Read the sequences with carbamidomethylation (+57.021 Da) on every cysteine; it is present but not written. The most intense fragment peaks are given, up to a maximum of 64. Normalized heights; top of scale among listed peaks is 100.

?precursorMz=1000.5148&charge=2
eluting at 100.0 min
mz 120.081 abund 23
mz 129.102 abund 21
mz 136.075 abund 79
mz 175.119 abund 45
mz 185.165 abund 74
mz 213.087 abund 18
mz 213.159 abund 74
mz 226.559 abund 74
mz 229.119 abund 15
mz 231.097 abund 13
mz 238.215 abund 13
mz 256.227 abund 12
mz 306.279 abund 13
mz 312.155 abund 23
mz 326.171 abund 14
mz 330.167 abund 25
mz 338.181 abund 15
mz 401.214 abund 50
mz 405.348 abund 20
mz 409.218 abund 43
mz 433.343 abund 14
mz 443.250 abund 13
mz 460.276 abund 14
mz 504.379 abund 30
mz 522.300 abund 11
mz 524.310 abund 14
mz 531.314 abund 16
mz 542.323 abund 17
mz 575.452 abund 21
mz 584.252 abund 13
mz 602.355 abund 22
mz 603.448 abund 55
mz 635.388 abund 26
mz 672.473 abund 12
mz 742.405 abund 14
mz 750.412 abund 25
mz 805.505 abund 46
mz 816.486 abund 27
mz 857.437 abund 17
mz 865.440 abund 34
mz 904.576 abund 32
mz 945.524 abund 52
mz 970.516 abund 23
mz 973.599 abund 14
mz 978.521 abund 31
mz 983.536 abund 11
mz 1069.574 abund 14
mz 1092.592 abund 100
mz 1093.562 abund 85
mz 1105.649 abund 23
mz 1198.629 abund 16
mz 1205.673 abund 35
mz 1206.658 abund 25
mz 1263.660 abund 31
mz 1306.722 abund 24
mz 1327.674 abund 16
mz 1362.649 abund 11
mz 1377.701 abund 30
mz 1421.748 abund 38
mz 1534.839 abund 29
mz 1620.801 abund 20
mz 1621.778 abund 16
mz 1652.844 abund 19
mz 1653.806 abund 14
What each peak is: y1 +R (175.12) | y3 +PE (401.21) | y6 +LLD (742.41) | y7 +D (857.44) | y8 +I (970.52) | y9 +V (1069.57) | y10 +E (1198.63) | y11 +E (1327.67) | y14 +PDL (1652.84) | F immonium (120.08)
Putative IDs:
1. FSLPDLEEVIDLLDPER (probable, 90%)
Molecular formula: C90H142N20O31
Monoisotopic mass: 1999.0150 Da
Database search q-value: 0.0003
Taxon: Fervidobacterium pennivorans
Measured neutral mass: 1999.015 Da

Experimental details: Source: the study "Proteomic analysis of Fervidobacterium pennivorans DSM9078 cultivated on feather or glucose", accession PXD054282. The sample originates from Fervidobacterium pennivorans DSM 9078. Recorded for this sample: strain: DSM 9078; genome: CP003260. Digestion: trypsin. The measurements were made on Orbitrap Exploris 480.